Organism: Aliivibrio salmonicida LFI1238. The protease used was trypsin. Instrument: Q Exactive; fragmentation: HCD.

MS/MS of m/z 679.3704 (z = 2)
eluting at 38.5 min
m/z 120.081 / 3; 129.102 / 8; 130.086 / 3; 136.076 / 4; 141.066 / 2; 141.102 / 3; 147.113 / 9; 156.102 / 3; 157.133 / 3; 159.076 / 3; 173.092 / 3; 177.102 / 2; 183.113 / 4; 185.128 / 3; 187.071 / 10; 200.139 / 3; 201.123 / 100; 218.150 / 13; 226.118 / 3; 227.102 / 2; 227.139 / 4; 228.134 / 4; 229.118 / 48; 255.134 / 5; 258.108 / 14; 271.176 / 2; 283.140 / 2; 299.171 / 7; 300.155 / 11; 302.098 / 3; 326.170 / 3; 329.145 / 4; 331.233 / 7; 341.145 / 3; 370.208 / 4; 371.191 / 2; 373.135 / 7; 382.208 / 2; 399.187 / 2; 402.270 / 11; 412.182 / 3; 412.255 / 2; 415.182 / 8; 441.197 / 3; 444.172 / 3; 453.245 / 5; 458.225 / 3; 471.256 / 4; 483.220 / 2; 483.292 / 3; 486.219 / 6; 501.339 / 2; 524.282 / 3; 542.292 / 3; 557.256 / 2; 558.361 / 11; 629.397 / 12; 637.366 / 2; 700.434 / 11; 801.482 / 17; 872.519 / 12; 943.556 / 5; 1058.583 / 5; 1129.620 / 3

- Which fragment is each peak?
  129.102: y1-H2O, 130.086: y1-NH3, 147.113: y1, 157.133: int(IA-CO), 159.076: int(AD-CO), 173.092: int(AT), 185.128: int(IA), 187.071: int(AD), 200.139: y2-H2O, 201.123: a2, 218.150: y2, 228.134: int(AGV), 229.118: b2, 258.108: int(ADA), 299.171: int(AAGV), 300.155: b3, 329.145: int(ADAA), 331.233: y3, 371.191: int(IADA), 402.270: y4, 415.182: b4, 458.225: a5, 486.219: b5, 501.339: y5, 557.256: b6, 558.361: y6, 629.397: y7, 700.434: y8, 801.482: y9, 872.519: y10, 943.556: y11, 1058.583: y12, 1129.620: y13

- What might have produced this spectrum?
  DIADAATAAGVAIAK
P(correct): 99%

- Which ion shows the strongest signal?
  m/z 201.123 is due to a2, that is, the first 2 residues (DI), charge 1+, minus CO.